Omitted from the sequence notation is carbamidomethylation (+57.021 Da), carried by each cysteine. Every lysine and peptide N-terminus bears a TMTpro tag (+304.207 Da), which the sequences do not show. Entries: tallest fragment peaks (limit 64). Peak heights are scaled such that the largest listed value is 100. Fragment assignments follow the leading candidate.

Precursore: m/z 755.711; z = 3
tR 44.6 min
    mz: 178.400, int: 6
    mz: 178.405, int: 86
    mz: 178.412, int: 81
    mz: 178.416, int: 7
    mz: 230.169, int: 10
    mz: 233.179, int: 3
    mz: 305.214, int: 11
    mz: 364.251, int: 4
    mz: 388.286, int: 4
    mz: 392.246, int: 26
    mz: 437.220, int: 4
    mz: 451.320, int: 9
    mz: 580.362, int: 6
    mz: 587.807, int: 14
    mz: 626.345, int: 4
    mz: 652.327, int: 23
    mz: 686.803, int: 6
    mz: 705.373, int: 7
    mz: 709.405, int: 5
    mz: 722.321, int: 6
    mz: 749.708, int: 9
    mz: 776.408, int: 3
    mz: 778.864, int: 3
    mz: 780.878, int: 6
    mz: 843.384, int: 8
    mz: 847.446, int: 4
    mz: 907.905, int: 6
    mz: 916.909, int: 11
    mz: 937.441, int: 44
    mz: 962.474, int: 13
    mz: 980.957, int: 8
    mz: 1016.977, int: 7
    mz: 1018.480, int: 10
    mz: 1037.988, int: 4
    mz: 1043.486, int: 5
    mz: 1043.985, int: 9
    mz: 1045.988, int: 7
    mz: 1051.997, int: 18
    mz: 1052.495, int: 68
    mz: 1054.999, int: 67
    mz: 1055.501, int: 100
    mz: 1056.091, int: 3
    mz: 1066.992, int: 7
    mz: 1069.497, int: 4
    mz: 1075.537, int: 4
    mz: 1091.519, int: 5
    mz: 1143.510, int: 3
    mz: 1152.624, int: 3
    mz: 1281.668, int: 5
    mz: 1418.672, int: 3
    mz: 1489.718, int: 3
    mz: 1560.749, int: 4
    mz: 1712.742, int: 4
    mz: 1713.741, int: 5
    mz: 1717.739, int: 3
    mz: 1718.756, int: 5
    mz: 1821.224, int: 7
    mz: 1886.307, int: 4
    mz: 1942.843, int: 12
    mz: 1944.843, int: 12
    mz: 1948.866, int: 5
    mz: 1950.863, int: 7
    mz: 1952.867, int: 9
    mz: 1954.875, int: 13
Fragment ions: no ion series assigned
Ranking: not identified

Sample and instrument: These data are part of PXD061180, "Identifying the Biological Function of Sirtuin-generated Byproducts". The sample under study is from Homo sapiens. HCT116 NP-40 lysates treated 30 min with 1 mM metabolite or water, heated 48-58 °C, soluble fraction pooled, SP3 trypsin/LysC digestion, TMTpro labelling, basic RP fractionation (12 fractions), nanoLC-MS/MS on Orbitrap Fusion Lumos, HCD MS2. The digest was prepared with trypsin. How were the spectra acquired? On Orbitrap Fusion Lumos, using HCD.